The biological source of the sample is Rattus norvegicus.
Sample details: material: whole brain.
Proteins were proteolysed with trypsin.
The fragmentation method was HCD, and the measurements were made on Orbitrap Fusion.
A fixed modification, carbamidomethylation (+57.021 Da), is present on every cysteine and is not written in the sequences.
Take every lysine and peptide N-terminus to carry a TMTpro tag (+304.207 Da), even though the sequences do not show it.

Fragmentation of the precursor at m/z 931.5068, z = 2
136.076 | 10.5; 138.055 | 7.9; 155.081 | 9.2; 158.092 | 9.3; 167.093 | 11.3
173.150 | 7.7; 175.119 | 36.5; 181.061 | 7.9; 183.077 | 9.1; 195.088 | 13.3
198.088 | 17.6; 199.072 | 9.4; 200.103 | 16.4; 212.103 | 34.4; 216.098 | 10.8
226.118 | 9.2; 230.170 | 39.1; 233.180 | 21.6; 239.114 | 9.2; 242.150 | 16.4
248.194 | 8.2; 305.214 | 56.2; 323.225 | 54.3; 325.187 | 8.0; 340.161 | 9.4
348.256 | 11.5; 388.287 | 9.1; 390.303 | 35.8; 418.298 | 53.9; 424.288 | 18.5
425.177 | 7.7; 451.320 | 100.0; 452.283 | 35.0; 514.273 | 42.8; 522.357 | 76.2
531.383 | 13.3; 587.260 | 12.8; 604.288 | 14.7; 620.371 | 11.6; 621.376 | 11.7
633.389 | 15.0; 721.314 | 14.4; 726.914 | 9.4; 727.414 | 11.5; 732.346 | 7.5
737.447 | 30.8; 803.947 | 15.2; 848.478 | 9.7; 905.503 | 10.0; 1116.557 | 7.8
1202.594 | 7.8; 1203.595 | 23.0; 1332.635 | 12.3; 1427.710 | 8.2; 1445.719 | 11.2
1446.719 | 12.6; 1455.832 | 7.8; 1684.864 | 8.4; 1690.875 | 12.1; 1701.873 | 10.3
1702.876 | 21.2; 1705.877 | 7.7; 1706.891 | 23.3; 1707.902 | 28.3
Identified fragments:
175.119 → y1
604.288 → y6
732.346 → y7
1202.594 → y13
418.298 → b1
531.383 → b2
158.092 → y1-NH3
587.260 → y6-NH3
390.303 → a1
305.214 → whole tag
Suggested sequence: LLESGGGLVQPGGSMR, probability 90%
Formula: C73[13C]7H137N21[15N]2O25S; Theoretical neutral mass: 1861.0052 Da; Error: -3.3 ppm; Explained intensity: 20%; Backbone bonds with an ion: 6 of 15; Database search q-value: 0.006; Order taken from the database: S4-V9, P11-M15